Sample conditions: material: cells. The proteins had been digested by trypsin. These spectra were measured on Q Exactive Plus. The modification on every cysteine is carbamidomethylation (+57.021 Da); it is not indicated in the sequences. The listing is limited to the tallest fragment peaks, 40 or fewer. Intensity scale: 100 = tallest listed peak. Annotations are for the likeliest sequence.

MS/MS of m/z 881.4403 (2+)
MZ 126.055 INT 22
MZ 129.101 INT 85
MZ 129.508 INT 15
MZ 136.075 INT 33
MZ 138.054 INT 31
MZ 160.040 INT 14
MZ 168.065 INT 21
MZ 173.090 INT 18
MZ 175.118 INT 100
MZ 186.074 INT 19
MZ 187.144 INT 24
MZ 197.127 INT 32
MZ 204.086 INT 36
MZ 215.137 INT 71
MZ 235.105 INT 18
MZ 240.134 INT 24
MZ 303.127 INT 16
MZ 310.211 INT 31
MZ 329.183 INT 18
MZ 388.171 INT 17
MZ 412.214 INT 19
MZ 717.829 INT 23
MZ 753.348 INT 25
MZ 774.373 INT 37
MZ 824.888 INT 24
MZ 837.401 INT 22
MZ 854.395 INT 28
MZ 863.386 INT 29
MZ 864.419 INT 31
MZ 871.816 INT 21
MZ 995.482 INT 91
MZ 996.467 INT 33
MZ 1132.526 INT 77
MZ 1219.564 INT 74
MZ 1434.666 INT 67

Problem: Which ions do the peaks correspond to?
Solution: 136.075: immonium Y, 173.090: internal TA, 175.118: y(1), 187.144: a(2), 197.127: b(2)-H2O, 215.137: b(2), 303.127: internal NTS, 310.211: b(3)-H2O, 717.829: y(12)++, 753.348: y(6), 774.373: y(13)++, 824.888: y(14)++, 995.482: y(8), 1132.526: y(9), 1219.564: y(10), 1434.666: y(12)

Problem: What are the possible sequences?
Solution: {"ITINTSHIEYETANR": 0.99}

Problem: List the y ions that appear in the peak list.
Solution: y1, y6, y8, y9, y10, y12, y13 and y14.

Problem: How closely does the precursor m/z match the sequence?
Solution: -1.9 ppm, based on a calculated m/z of 881.4419.

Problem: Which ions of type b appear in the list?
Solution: b2.

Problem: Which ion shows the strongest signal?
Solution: Ion y(1) is the peak at m/z 175.118: the last residue (R), charge 1+.